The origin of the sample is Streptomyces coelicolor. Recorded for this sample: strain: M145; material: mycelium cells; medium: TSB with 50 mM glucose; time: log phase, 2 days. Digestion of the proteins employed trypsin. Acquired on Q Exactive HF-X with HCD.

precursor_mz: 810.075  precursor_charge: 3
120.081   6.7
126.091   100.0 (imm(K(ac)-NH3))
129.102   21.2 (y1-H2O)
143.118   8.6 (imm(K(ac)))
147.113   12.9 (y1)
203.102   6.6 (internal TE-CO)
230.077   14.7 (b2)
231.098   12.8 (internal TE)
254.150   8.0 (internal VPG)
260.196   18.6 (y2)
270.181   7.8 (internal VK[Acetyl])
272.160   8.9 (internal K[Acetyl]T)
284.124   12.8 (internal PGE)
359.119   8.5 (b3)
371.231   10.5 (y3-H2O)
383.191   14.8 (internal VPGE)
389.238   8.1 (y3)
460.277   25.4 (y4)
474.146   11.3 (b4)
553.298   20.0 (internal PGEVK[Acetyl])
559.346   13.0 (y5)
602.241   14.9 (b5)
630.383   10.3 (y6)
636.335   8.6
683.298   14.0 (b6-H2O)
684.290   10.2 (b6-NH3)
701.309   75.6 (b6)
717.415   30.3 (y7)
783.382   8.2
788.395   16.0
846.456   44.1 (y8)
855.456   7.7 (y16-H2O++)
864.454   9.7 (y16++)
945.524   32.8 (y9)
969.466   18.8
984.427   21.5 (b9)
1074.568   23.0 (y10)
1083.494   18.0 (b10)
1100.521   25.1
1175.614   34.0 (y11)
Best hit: DNEDKVPGEVK[Acetyl]TEVESAVAELK
Estimated confidence: 99%
PTMs: acetylation on K11 | Theoretical neutral mass: 2427.2017 Da | Stretches of unproven order: D1-N2, P7-E9